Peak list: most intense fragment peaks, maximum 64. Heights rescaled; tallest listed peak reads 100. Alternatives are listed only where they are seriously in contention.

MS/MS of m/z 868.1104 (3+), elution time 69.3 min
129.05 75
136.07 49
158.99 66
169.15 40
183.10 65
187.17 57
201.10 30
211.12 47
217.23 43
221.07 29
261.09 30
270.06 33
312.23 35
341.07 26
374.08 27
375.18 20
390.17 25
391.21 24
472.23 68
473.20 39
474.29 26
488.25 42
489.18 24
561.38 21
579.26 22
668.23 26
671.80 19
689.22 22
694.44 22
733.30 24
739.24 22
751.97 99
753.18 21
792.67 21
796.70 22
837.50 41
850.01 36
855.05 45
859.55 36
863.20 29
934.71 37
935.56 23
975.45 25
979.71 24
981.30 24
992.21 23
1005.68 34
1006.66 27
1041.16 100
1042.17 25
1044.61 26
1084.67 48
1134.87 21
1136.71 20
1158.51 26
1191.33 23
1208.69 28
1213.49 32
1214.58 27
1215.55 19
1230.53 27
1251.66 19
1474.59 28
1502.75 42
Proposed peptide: SVTFSPDLGPVPPEGLGDYNRAVSK
Probability: 0.90
Mods: none
Molecular formula: C116H180N30O38
Calculated mass: 2601.3075 Da
Mass error: +0.7 ppm
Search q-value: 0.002
Source protein: Calmodulin-regulated spectrin-associated protein 3 (Camsap3, Q80VC9)
Residues: 679-703
Residues the ladder does not order: S1-V2, P6-G9, P10-V11, P12-D18, Y19-K25
What each peak is:
y1-H2O 129.05
imm(Y) 136.07
a2 158.99
b2-H2O 169.15
b2 187.17
y13-H2O 2+ or y20 3+ 694.44
y14 2+ 751.97
y15-H2O 2+ 792.67
y7 837.50
y16 2+ 850.01
y20 2+ 1041.16
y21 2+ 1084.67
y22 2+ 1158.51
y23 2+ 1208.69
y14 1502.75

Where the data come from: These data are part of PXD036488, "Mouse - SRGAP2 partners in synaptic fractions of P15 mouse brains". The sample originates from Mus musculus. Conditions of this sample: strain: Swiss; material: brain synaptic membrane fraction; time: postnatal day 15; extract: co-immunoprecipitation, on-bead tryptic digest. Proteins were subjected to digestion with trypsin. Setup: Orbitrap Fusion, HCD. The fragment scans are low resolution (about ±0.5 m/z).